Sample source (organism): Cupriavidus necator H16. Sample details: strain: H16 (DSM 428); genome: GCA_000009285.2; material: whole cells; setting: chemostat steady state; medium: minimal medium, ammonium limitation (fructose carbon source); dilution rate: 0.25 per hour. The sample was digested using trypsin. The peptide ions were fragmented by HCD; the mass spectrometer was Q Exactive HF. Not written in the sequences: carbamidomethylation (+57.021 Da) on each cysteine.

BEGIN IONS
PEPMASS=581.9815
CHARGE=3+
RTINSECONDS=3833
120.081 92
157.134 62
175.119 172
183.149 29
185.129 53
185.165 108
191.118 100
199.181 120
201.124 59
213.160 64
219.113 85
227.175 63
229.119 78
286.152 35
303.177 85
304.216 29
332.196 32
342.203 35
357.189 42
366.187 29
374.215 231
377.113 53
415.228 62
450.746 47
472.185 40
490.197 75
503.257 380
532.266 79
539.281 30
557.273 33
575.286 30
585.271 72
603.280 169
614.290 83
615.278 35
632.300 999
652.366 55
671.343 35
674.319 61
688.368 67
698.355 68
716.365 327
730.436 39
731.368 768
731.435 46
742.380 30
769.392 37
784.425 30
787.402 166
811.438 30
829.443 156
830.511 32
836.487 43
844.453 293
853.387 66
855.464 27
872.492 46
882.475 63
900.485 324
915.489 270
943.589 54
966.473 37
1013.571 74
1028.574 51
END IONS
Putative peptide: ILGM(+15.99)GDILALVEEAQR (secure)
Intensity explained: 81%
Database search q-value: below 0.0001
Protein: Signal recognition particle protein (ffh, Q0K6Q5)
Position in protein: 302-317
Neutral mass: 1742.923 Da
What each peak is: 157.134 is int(LA-CO), 175.119 is y1, 185.129 is int(LA), 185.165 is int(LV-CO), 199.181 is a2, 201.124 is int(DI-CO), 213.160 is int(LV), 227.175 is b2, 229.119 is int(DI), 286.152 is y2-NH3, 303.177 is y2, 342.203 is int(DIL), 357.189 is y3-NH3, 366.187 is y6(2+), 374.215 is y3, 377.113 is int(GM(+15.99)GD), 503.257 is y4, 539.281 is b6-CH4SO, 575.286 is a6, 585.271 is b6-H2O, 603.280 is b6, 614.290 is y5-H2O, 615.278 is y5-NH3, 632.300 is y5, 652.366 is b7-CH4SO, 688.368 is a7, 698.355 is b7-H2O, 716.365 is b7, 731.368 is y6, 811.438 is b8-H2O, 829.443 is b8, 836.487 is b9-CH4SO, 844.453 is y7, 872.492 is a9, 882.475 is b9-H2O, 900.485 is b9, 915.489 is y8, 1013.571 is b10, 1028.574 is y9